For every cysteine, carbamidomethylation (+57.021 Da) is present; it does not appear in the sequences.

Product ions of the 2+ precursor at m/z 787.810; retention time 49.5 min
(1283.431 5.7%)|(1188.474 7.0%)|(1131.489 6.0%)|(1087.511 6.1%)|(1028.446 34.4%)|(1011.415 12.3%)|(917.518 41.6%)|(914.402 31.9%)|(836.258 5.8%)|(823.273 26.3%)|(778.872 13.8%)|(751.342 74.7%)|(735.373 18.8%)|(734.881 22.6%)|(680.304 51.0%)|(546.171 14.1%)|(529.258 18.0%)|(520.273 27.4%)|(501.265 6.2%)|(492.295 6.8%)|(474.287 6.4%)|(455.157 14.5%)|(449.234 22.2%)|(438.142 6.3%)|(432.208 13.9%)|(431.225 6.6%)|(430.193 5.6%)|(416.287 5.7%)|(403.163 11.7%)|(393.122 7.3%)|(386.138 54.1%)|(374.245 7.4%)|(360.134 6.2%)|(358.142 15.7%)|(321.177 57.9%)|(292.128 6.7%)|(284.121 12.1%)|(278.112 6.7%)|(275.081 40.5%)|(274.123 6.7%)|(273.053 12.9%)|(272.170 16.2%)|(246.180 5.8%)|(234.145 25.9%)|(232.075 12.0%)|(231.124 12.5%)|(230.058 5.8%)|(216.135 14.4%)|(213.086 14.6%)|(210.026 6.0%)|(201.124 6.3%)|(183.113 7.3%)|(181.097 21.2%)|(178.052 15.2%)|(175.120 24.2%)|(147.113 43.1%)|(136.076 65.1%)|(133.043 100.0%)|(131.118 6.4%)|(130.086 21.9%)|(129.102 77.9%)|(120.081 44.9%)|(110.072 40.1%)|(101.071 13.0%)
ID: CDQCPYACAQSSK
P(correct): 0.90
Alternative assignments: n/a
PTMs: only the fixed ones | Theoretical neutral mass: 1573.5959 Da | Share of listed intensity explained: 49% | Protein match: Zinc finger protein 296 (ZNF296, Q8WUU4) | Species: Homo sapiens | Stretches of unproven order: C1-P5
Peak labels:
- 133.043: a1
- 129.102: y1-H2O
- 751.342: y7
- 136.076: immonium Y
- 321.177: y3
- 680.304: y6
- 147.113: y1
- 914.402: y8
- 520.273: y5
- 234.145: y2
- 449.234: y4
- 130.086: y1-NH3
- 216.135: y2-H2O
- 432.208: y4-NH3
- 101.071: immonium Q
- 232.075: int. AC
- 431.225: y4-H2O
- 360.134: int. CAQ

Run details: The biological material was derived from Homo sapiens. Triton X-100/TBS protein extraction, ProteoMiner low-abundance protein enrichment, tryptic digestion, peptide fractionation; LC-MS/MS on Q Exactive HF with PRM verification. The sample: material: colon tissue; method: LC-MS/MS, Q Exactive HF. Ions fragmented via HCD.